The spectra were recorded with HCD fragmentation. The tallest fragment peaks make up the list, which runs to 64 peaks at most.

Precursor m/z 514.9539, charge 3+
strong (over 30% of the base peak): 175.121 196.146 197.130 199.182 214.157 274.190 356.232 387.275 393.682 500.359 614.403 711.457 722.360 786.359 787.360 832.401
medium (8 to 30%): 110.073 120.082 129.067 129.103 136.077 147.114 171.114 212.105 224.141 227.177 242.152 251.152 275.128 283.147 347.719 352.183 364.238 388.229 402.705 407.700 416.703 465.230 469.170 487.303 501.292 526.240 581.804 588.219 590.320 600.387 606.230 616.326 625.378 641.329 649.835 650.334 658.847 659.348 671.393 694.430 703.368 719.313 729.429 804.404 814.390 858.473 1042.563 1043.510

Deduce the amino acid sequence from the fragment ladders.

The precursor ion (m/z 514.9539, charge 3+) has a neutral mass of 1541.840 Da.

Start at 19.018 (water plus a proton) and follow the y series from the C-terminus:
y1 175.121: +156.103 = R
y2 274.190: +99.069 = V
y3 387.275: +113.085 = L/I
y4 500.359: +113.084 = L/I
y5 614.403: +114.044 = N
y6 711.457: +97.054 = P
y 1042.563: +331.106 = a gap, left open
Step from the final y ion to the whole peptide (MH+): 500.28 = a gap, left open

Stepping through the b ions from the N-terminus, beginning from a proton (1.007):
b2 227.177: +226.170 = possibly L/I + L/I
b3 364.238: +137.061 = H
b4 501.292: +137.054 = H
b5 616.326: +115.034 = D
b7 832.401: +216.075 = possibly D + T, or E + S

Combined: {226.170}HHD{216.075}PNLLVR. These steps give only the mass of each gap. Mass does not tell L from I, so L stands for either.

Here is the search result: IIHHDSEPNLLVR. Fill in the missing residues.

- II: calculated 226.168, observed 226.170
- SE: calculated 216.075, observed 216.075
The whole peptide comes to 1541.831 Da, against 1541.840 measured.

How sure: firm, 99%
Peaks accounted for: 110.073 (imm(H)) | 175.121 (y1) | 199.182 (a2) | 212.105 (PN internal) | 227.177 (b2) | 251.152 (b4++) | 274.190 (y2) | 275.128 (HH internal) | 347.719 (y6-NH3++) | 352.183 (b6++) | 356.232 (y6++) | 364.238 (b3) | 387.275 (y3) | 407.700 (b7-H2O++) | 416.703 (b7++) | 465.230 (b8++) | 469.170 (HDSE internal) | 500.359 (y4) | 501.292 (b4) | 581.804 (y10-NH3++) | 590.320 (y10++) | 614.403 (y5) | 616.326 (b5) | 649.835 (y11-H2O++) | 650.334 (y11-NH3++) | 658.847 (y11++) | 659.348 (y11++ isotope) | 694.430 (y6-NH3) | 711.457 (y6) | 804.404 (a7) | 814.390 (b7-H2O) | 832.401 (b7) | 1042.563 (y9)